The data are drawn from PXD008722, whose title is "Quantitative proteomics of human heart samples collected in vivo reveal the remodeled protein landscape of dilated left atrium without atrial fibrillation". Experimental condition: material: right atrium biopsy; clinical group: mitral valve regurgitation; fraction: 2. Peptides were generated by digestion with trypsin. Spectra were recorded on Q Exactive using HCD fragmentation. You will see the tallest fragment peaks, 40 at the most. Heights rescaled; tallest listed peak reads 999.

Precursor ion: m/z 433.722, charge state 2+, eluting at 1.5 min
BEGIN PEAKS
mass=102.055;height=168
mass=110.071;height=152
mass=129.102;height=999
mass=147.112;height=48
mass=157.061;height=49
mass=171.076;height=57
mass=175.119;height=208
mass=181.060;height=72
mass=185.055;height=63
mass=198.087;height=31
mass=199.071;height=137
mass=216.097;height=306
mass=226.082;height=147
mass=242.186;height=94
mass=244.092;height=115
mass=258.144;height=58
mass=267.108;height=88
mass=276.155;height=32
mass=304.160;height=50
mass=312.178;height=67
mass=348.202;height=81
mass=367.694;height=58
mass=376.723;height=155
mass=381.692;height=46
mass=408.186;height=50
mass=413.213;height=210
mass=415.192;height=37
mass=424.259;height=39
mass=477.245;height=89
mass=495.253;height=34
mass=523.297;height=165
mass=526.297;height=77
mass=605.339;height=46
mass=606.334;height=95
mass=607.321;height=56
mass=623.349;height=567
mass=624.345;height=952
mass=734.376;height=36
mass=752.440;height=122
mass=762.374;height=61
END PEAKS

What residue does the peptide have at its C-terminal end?
Lysine, written K.

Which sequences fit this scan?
{"NEPLHEK": 0.98}

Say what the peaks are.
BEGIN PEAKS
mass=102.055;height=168 immonium E
mass=110.071;height=152 immonium H
mass=129.102;height=999 y1-H2O
mass=147.112;height=48 y1
mass=157.061;height=49 ?
mass=171.076;height=57 ?
mass=175.119;height=208 ?
mass=181.060;height=72 ?
mass=185.055;height=63 ?
mass=198.087;height=31 ?
mass=199.071;height=137 ?
mass=216.097;height=306 a2
mass=226.082;height=147 b2-H2O
mass=242.186;height=94 ?
mass=244.092;height=115 b2
mass=258.144;height=58 y2-H2O
mass=267.108;height=88 ?
mass=276.155;height=32 y2
mass=304.160;height=50 ?
mass=312.178;height=67 y5^2+
mass=348.202;height=81 internal PLH
mass=367.694;height=58 y6-H2O^2+
mass=376.723;height=155 ?
mass=381.692;height=46 ?
mass=408.186;height=50 ?
mass=413.213;height=210 y3
mass=415.192;height=37 ?
mass=424.259;height=39 ?
mass=477.245;height=89 internal EPLH
mass=495.253;height=34 ?
mass=523.297;height=165 ?
mass=526.297;height=77 y4
mass=605.339;height=46 y5-H2O
mass=606.334;height=95 ?
mass=607.321;height=56 ?
mass=623.349;height=567 y5
mass=624.345;height=952 ?
mass=734.376;height=36 y6-H2O
mass=752.440;height=122 ?
mass=762.374;height=61 ?
END PEAKS

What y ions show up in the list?
y1, y2, y3, y4 and y5.

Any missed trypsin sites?
None were missed.

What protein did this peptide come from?
Leiomodin-1 (LMOD1, P29536), residues 274 to 280.